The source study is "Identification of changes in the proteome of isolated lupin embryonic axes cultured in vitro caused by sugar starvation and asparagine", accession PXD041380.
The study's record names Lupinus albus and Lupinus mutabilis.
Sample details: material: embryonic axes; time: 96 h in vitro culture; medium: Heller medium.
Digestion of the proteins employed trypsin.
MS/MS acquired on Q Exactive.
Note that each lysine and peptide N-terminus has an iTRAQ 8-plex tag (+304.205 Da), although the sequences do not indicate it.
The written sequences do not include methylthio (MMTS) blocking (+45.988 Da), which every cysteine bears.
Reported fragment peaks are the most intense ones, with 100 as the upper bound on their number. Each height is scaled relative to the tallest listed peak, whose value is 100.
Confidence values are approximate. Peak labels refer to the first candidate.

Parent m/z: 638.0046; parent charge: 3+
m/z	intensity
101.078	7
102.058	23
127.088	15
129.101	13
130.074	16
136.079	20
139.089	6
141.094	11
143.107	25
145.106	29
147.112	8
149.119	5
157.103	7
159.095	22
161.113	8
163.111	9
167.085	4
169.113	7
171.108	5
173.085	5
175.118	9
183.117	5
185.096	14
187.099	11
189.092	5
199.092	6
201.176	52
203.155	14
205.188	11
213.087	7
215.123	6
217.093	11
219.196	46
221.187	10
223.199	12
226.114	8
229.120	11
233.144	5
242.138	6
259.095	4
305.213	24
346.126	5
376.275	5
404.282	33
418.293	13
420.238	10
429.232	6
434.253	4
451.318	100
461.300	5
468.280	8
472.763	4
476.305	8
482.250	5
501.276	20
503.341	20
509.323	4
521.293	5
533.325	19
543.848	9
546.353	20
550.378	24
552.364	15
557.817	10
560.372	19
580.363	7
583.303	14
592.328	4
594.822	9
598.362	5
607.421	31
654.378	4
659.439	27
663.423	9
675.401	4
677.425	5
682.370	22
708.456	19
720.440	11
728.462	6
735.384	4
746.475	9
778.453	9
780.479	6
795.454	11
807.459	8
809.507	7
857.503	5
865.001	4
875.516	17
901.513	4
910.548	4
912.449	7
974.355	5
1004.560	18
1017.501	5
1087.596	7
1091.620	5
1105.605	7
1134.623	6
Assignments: y1 = 451.318 | tag ion = 305.213 | b3 = 682.370 | b2 = 583.303 | b4 = 795.454 | b1 = 420.238 | a3 = 654.378
First choice: DYVIQEDFM[Oxidation]K
Confidence in the match: 98%
Modified residues: oxidation on M9; Theoretical neutral mass: 1910.9909 Da; Cleavages seen: 5 of 9; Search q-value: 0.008; Observed mass: 1910.992 Da